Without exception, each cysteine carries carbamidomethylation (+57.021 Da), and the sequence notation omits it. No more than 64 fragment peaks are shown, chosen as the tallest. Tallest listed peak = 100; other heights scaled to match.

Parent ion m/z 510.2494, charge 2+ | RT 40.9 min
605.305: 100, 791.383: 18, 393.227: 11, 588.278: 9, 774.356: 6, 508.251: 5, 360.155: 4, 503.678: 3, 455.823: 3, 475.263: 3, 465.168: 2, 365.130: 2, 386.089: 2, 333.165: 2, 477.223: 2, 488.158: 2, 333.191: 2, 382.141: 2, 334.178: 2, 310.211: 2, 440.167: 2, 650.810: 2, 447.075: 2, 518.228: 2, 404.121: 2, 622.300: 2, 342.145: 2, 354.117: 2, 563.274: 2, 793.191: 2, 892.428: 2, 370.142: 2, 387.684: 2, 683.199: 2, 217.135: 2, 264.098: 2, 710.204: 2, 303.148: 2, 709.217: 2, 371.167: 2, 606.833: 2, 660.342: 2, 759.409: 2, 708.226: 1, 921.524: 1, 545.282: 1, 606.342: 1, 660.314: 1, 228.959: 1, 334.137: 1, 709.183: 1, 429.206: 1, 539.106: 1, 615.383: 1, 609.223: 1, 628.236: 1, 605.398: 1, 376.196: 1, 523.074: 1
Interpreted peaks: 334.137 [internal-DFA] | 360.155 [internal-PDF] | 376.196 [y3-NH3] | 387.684 [y6-NH3++] | 393.227 [y3] | 508.251 [y4] | 588.278 [y5-NH3] | 605.305 [y5] | 791.383 [y6]
Plausible peptides:
  DLWPDFAR | 0.99
Calculated monoisotopic mass: 1018.4872 Da; Error: -2.9 ppm; Matched intensity: 62%; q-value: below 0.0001; Measured neutral mass: 1018.484 Da

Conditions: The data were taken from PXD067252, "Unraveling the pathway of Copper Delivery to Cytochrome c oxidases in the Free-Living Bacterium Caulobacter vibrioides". The sample material stems from Caulobacter vibrioides NA1000. Sample conditions: strain: NA1000; material: whole cells. Proteins were subjected to digestion with trypsin. Instrument | timsTOF Pro.